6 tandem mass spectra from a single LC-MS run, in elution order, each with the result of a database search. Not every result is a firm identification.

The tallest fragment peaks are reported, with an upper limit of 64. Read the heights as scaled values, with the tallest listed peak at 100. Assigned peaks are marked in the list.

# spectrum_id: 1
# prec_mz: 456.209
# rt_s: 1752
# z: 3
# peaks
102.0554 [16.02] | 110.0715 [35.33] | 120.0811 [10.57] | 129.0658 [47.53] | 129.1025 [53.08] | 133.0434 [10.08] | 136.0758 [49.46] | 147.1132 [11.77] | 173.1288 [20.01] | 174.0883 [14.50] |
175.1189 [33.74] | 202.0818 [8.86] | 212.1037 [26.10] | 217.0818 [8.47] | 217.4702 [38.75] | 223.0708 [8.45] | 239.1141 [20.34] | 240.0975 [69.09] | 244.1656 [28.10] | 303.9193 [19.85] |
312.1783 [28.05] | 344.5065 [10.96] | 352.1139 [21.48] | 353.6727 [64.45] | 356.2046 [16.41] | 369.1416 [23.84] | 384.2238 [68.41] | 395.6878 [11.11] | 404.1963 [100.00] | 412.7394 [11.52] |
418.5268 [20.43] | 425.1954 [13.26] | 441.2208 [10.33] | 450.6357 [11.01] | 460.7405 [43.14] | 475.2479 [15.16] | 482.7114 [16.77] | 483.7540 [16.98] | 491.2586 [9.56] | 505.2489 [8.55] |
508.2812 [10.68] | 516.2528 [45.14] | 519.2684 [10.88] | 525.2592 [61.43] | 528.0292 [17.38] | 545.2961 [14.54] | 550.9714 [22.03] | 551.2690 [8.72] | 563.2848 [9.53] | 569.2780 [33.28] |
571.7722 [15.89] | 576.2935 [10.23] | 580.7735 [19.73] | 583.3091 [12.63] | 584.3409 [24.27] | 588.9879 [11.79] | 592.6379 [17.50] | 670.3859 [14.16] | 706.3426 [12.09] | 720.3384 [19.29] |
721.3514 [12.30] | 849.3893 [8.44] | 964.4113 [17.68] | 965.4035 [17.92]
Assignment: unidentified

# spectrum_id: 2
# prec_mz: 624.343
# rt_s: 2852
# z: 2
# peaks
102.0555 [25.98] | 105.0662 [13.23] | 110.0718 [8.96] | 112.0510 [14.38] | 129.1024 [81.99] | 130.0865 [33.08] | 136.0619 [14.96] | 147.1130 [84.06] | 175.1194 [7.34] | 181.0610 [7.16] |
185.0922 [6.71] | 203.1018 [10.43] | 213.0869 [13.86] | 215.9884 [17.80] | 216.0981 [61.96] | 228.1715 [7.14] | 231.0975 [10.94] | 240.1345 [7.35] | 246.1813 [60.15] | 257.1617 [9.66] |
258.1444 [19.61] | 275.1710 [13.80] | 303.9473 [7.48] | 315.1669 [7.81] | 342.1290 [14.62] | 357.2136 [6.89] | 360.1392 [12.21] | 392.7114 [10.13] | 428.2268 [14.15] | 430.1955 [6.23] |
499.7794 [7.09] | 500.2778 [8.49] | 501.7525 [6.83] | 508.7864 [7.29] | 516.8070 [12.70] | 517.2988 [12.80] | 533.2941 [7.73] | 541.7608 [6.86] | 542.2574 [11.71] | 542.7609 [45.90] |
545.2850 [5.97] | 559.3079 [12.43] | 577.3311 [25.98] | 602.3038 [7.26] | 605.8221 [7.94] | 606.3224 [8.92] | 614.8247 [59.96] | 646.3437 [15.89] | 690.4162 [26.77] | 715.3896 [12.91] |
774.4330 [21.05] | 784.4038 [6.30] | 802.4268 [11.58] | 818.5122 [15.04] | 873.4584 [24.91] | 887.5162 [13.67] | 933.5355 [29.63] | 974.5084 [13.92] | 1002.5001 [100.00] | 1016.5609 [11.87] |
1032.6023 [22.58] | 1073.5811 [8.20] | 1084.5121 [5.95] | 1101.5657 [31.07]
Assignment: no reliable match
Several fragments fit a peptide of similar m/z: SQVDKLTLTSR, 2+, precursor 624.35. Ions: 175.1194 y1; 216.0981 b2; 315.1669 b3; 430.1955 b4; 577.3311 y5; 690.4162 y6; 818.5122 y7; 933.5355 y8; 1032.6023 y9; 1073.5811 b10

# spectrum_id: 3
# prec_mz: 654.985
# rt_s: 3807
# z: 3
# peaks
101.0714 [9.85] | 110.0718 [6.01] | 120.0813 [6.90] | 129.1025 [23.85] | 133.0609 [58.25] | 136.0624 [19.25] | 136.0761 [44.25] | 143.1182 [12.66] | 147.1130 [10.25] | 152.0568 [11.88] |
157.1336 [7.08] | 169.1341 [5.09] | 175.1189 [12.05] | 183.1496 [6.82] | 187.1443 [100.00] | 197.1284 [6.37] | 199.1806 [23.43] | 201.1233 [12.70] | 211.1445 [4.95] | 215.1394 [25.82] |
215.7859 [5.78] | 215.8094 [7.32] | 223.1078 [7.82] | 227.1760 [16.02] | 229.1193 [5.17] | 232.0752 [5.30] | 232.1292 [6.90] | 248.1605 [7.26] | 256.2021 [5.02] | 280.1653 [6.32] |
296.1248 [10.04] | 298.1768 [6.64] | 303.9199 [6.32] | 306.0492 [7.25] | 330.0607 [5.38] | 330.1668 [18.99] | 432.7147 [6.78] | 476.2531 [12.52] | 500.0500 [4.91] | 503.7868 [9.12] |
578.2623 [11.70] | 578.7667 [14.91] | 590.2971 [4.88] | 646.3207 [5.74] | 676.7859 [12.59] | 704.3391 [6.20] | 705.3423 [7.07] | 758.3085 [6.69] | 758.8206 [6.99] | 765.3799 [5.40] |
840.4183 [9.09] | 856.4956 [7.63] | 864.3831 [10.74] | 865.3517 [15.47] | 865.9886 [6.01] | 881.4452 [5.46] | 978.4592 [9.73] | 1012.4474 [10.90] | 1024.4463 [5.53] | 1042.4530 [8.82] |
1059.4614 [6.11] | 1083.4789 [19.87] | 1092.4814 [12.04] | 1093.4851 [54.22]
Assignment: no reliable match
Several fragments fit a peptide of similar m/z: TIDLC(+57.02)NNPMTK, 2+, precursor 653.81. Ions: 147.1130 y1; 215.1394 b2; 248.1605 y2; 330.1668 b3; 476.2531 y4; 590.2971 y5; 704.3391 y6; 1059.4614 b9; 1092.4814 y9

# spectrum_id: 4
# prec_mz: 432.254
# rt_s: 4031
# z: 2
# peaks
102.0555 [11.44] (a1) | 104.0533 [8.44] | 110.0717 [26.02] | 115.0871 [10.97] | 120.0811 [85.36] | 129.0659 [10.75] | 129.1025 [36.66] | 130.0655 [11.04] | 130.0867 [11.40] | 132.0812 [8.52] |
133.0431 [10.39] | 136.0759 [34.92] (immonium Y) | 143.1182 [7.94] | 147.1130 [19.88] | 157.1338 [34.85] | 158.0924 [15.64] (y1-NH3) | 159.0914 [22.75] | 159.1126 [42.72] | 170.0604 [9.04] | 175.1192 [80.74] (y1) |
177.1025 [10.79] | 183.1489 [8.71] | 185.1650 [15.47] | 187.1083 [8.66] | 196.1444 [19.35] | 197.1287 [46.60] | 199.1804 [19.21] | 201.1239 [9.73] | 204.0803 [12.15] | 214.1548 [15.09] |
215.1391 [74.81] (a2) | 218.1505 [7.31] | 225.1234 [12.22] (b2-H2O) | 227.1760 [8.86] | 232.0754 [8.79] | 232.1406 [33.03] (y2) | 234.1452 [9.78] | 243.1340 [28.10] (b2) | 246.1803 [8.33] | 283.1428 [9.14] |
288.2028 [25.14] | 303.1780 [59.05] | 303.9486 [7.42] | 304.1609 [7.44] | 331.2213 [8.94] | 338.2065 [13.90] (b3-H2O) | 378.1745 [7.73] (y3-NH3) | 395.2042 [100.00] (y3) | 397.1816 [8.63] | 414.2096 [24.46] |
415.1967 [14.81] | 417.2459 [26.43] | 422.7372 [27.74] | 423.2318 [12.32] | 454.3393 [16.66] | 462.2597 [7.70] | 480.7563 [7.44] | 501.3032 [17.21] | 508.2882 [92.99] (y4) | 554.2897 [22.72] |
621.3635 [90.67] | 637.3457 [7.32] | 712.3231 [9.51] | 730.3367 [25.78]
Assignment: ELLLYGR, 85%; or another sequence or form, 15%
PTMs: none
Formula: C40H66N10O11
Protein match: Protein transport protein Sec16A (Sec16a, E9QAT4)
Position in protein: 1638-1644

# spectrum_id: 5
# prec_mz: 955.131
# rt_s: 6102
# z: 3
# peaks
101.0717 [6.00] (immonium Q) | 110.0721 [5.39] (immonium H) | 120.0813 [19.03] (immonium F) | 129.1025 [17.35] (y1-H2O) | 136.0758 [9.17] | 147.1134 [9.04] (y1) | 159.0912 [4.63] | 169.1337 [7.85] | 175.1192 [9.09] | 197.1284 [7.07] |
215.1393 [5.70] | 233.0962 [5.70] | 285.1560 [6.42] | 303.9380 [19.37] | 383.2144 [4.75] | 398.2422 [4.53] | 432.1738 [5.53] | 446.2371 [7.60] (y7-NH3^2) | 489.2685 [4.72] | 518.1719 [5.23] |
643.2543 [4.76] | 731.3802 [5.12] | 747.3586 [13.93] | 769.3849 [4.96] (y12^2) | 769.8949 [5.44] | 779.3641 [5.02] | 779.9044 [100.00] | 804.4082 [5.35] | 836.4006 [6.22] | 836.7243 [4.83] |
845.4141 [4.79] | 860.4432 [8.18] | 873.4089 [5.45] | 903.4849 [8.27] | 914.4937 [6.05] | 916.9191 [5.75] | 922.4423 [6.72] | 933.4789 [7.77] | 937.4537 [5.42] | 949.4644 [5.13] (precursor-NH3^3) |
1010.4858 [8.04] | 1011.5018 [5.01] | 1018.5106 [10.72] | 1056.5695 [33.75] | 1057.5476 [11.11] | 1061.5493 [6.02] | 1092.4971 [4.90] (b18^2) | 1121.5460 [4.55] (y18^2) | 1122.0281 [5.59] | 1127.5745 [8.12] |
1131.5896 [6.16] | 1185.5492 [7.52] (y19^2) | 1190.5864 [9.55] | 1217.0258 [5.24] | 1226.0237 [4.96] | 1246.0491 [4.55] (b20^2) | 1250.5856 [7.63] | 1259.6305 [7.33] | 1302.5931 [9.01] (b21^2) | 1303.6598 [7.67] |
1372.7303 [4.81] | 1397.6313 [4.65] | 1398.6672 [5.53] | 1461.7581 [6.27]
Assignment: VKEHQETLDMDNPRDFIDC(+57.02)FLIK, 90%
PTMs: carbamidomethylation on C19
Formula: C125H195N33O40S2
Protein match: Cytochrome P450 2C55 (Cyp2c55, Q9D816)
Position in protein: 248-270

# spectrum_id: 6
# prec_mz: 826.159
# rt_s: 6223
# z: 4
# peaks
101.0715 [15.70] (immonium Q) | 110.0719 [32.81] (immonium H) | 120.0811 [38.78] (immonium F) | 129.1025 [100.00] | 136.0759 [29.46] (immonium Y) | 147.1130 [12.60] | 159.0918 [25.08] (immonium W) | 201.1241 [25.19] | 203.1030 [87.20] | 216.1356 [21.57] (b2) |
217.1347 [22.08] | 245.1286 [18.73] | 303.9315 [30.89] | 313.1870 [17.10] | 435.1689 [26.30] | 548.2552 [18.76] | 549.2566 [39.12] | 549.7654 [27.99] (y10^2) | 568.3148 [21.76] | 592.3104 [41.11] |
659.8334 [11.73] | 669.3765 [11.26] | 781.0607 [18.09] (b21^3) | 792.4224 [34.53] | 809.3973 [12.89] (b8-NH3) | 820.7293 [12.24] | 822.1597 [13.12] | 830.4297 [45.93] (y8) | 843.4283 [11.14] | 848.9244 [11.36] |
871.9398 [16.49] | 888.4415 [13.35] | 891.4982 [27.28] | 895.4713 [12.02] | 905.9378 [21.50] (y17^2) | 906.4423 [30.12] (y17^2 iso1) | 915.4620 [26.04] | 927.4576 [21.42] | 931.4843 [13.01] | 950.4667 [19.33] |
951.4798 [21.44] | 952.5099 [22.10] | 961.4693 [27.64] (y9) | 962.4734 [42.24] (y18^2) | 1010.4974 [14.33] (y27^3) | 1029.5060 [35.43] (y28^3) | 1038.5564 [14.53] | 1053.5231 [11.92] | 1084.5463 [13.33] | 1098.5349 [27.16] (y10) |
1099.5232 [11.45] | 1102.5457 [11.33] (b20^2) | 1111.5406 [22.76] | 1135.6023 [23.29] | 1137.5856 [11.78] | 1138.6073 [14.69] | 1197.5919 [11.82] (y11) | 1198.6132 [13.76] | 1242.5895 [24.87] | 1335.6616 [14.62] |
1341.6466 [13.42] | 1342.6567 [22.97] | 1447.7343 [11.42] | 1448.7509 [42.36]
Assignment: SKGYGFVSFYNKLDAENAIVHMGGQWLGGR, 90%
PTMs: none
Formula: C150H221N41O42S
Protein match: Nucleolysin TIAR (Tial1, P70318)
Position in protein: 154-183

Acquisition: Sample species: Mus musculus. The sample: genotype: wild type; health: healthy. Enzymatic digestion was performed using trypsin. Acquisition details: instrument Q Exactive HF-X, fragmentation HCD.